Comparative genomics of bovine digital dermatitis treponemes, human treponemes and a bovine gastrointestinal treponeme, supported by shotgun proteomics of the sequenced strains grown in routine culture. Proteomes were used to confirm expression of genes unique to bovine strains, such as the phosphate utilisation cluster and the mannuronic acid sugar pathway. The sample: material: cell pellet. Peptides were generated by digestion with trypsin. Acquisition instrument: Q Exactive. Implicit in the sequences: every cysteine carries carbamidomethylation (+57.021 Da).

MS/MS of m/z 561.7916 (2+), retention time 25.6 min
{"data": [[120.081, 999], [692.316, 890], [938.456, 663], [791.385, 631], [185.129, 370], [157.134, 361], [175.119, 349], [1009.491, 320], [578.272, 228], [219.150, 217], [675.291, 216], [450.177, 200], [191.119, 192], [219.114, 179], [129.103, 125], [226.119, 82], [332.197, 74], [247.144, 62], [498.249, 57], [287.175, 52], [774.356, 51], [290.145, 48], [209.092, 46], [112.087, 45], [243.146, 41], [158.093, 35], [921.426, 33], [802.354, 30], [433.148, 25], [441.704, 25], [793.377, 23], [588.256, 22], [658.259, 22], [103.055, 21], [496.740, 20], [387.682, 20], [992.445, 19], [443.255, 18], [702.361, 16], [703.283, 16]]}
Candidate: IAFVNKCDR
How sure: very high, 99%
Molecular formula: C48H79N15O14S; Theoretical neutral mass: 1121.5652 Da; Matched intensity: 92%; Bond coverage: 8 of 8; Measured neutral mass: 1121.569 Da; Residues whose order the peaks leave open: none
Ions assigned:
120.081  imm(F)
692.316  y5
938.456  y7
791.385  y6
185.129  b2
157.134  a2
175.119  y1
1009.491  y8
578.272  y4
219.150  FV-CO internal
675.291  y5-NH3
450.177  y3
191.119  AF-CO internal
219.114  AF internal
332.197  b3
247.144  FV internal
774.356  y6-NH3
290.145  y2
112.087  imm(R-NH3)
243.146  NK internal
158.093  y1-NH3
921.426  y7-NH3
433.148  y3-NH3
496.740  y8-NH3^2
387.682  y6-NH3^2